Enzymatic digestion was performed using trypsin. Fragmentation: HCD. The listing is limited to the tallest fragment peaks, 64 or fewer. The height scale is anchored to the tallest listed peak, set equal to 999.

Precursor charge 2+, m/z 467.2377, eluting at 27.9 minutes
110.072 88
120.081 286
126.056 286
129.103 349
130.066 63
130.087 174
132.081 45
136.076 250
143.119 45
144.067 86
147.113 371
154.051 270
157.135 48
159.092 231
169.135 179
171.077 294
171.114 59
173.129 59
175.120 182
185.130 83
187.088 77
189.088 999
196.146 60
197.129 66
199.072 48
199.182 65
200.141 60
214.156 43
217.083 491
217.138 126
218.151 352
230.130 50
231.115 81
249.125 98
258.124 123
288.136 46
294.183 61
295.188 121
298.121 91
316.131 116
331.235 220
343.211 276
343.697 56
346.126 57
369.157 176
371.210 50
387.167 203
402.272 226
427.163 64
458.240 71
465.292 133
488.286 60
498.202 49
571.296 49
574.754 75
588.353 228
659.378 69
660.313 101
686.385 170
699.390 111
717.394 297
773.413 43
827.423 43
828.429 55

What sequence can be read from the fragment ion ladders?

The precursor ion (m/z 467.2377, charge 2+) has a neutral mass of 932.461 Da.

y series from the C-terminal end, starting value H2O + H+ (19.018):
y1 147.113: +128.095 = K
y2 218.151: +71.038 = A
y3 331.235: +113.084 = L/I
y4 402.272: +71.037 = A
y5 588.353: +186.081 = W
y6 717.394: +129.041 = E
Between the last y ion and the whole peptide (MH+): 216.07 = a gap consistent with C + L/I, or D + T, or E + S

From a start of one proton (1.007), the b ions read from the N-terminal end:
b2 217.083: +216.076 = a gap consistent with C + L/I, or D + T, or E + S
b3 346.126: +129.043 = E

That gives <gap 216.076>EWALAK; these steps do not settle the rest. Leu and Ile weigh the same, so both are written L.

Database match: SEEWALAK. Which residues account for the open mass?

SE weighs 216.075, for the gap of 216.076.
Its calculated mass is 932.460 Da, and the precursor gives 932.461.

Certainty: 99%
What each peak is: 129.103 (y1-H2O), 130.087 (y1-NH3), 147.113 (y1), 157.135 (int(AL-CO)), 159.092 (imm(W)), 185.130 (int(AL)), 189.088 (a2), 199.072 (b2-H2O), 200.141 (y2-H2O), 217.083 (b2), 218.151 (y2), 230.130 (int(WA-CO)), 258.124 (int(WA)), 288.136 (int(EW-CO)), 298.121 (int(EW-H2O)), 316.131 (int(EW)), 331.235 (y3), 346.126 (b3), 369.157 (int(EWA-H2O)), 371.210 (int(WAL)), 387.167 (int(EWA)), 402.272 (y4), 588.353 (y5), 699.390 (y6-H2O), 717.394 (y6), 828.429 (y7-H2O)